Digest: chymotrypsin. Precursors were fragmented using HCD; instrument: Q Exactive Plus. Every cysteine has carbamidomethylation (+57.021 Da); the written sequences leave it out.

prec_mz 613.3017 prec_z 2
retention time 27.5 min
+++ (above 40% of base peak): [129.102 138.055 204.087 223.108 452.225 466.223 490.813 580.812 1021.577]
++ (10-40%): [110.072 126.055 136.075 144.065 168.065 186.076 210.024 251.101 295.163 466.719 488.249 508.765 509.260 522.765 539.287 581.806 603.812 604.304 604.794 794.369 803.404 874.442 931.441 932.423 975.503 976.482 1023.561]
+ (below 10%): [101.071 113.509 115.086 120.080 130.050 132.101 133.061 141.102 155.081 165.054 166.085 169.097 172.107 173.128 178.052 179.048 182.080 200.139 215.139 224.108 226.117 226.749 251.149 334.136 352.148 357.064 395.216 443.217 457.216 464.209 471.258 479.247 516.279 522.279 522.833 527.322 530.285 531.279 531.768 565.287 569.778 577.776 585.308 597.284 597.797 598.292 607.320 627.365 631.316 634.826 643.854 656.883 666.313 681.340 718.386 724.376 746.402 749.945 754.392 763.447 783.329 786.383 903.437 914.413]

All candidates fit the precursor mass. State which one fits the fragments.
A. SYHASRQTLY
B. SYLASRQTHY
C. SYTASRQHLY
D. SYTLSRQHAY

C, peptide SYTASRQHLY. The counts of b and y ions that match are 9 for A, 6 for B, 14 for C and 8 for D.

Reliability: very high
Ion assignments: a2 at 223.108, b8++ at 466.223, y8 at 975.503, imm. H at 110.072, b8 at 931.441, p-H2O++ at 604.304, b9++ at 522.765, b2 at 251.101, b7 at 794.369, y6 at 803.404, y7 at 874.442, y8++ at 488.249, p-NH3++ at 604.794, y2 at 295.163, imm. Y at 136.075, y9++ at 569.778, y1 at 182.080, a8 at 903.437, imm. Q at 101.071, b8-H2O++ at 457.216, b3-H2O at 334.136, b6 at 666.313, y6-NH3 at 786.383, b8-NH3 at 914.413, b3 at 352.148, y8-H2O++ at 479.247